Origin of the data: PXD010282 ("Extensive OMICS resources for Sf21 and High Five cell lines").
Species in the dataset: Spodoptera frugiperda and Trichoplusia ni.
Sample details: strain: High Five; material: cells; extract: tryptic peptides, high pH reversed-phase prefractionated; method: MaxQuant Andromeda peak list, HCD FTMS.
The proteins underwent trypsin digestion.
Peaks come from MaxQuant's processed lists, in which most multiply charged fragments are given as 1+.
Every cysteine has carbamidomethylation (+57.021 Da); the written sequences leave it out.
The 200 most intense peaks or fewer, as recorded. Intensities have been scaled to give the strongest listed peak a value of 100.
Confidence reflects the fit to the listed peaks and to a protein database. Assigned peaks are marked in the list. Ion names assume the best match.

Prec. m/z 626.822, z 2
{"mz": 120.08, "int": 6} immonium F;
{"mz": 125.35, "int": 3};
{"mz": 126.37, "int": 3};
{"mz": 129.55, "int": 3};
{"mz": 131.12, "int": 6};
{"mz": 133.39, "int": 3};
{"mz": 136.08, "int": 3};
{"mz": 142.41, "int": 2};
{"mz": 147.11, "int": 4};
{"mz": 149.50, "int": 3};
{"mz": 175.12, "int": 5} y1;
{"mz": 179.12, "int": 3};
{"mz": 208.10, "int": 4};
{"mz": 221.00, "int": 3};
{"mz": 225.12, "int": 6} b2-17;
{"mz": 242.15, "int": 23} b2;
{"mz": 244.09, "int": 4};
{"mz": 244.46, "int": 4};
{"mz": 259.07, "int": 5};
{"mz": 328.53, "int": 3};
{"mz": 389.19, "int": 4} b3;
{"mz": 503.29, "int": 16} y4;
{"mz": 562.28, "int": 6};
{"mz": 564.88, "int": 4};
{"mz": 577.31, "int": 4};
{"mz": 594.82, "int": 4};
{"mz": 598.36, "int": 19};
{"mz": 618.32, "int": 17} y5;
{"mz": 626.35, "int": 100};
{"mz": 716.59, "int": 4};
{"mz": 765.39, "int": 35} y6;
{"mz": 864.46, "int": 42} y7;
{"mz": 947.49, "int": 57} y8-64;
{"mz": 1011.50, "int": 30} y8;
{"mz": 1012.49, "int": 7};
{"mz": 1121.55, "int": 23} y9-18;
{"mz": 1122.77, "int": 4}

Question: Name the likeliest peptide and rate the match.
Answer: IQM[+15.9949]VFDNLTR - 99%

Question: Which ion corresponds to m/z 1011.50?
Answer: The signal at m/z 1011.50 corresponds to y8, namely the last 8 residues (MVFDNLTR), charge 1+.

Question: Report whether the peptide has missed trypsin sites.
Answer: Zero.

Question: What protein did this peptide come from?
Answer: Nuclear receptor-binding protein homolog (LOC113508812, A0A7E5X4W5, Trichoplusia ni), residues 86 to 95.